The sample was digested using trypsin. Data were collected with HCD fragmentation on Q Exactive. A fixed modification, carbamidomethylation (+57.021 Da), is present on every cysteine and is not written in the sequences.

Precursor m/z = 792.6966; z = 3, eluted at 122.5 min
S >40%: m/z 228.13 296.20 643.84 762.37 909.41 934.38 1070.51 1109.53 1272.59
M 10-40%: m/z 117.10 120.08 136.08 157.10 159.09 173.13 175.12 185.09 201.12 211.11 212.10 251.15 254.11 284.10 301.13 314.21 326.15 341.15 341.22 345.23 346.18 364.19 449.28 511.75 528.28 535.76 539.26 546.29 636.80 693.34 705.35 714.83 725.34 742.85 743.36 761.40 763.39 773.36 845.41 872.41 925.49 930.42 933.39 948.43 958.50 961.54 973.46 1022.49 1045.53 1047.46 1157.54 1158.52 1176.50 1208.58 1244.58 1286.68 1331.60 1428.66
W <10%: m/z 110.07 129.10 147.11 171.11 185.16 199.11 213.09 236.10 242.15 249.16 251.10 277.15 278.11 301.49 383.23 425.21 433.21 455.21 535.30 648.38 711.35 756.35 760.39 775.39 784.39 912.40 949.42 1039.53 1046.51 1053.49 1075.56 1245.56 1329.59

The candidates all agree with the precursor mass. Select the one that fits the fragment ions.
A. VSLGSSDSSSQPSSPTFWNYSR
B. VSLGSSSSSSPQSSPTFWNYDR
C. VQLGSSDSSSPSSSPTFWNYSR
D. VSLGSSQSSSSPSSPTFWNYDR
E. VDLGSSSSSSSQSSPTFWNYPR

C
b and y ions matched: 10 for A, 3 for B, 16 for C, 2 for D and 2 for E.

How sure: 99%
Fragment annotation:
1070.51: y8
228.13: b2
725.34: y5
136.08: Imm-Y
535.76: y8^2+
872.41: y6
159.09: Imm-W
539.26: y4
175.12: y1
973.46: y7
1157.54: y9
1428.66: y12
930.42: b10-H2O
120.08: Imm-F
714.83: y12^2+
948.43: b10
1244.58: y10
211.11: b2-NH3
1331.60: y11
341.22: b3
433.21: SPTF internal
1053.49: y8-NH3
425.21: y3
756.35: b8-H2O
Probably co-isolated: LSIYSIM[Oxidation]GGSTDGLR, 2+, precursor 793.40. Ions: b2 201.12, b3 314.21, y3 345.23, y7 705.35, y8 762.37, y9 909.41, y10 1022.49, y11 1109.53, y12 1272.59